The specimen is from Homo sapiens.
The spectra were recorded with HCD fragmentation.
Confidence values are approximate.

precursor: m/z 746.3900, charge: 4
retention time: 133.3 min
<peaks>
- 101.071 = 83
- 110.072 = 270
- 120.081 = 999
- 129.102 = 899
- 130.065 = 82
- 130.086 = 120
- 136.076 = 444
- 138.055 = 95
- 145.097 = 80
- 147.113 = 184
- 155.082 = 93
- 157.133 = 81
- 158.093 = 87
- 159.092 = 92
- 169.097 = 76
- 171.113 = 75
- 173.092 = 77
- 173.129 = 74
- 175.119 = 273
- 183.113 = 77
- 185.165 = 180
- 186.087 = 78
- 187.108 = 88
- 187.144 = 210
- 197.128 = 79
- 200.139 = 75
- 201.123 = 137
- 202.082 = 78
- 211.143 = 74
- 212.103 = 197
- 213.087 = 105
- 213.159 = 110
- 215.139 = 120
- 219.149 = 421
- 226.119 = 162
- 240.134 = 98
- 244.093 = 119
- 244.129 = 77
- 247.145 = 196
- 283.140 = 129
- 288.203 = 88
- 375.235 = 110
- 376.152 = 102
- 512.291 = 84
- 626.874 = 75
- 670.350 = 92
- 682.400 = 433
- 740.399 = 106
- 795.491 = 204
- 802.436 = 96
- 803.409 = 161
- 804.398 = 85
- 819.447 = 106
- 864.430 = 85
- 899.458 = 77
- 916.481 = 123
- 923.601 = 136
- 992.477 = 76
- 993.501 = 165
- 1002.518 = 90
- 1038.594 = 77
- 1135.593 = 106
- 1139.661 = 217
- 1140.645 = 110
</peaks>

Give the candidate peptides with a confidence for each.
  VFANKQDLPNAM(ox)NAAEITDKLGLHSLR 99%

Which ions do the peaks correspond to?
m/z 101.07: imm Q
m/z 110.07: imm H
m/z 120.08: imm F
m/z 158.09: y1-17
m/z 171.11: internal LG
m/z 173.13: internal SL-28
m/z 175.12: y1
m/z 183.11: internal SL-18
m/z 186.09: internal AN
m/z 187.14: internal IT-28
m/z 197.13: internal IT-18
m/z 201.12: internal SL
m/z 211.14: internal LP
m/z 212.10: internal PN
m/z 215.14: internal IT
m/z 219.15: a2
m/z 244.09: internal QD
m/z 244.13: internal DK
m/z 247.15: b2
m/z 283.14: internal PNA
m/z 288.20: y2
m/z 375.24: y3
m/z 512.29: y4
m/z 626.87: y11^2
m/z 682.40: y6
m/z 795.49: y7
m/z 803.41: b7
m/z 819.45: y15^2
m/z 899.46: b8-17
m/z 916.48: b8
m/z 1038.59: y9
m/z 1139.66: y10

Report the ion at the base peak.
Identity of m/z 120.081: imm F - the immonium ion of phenylalanine.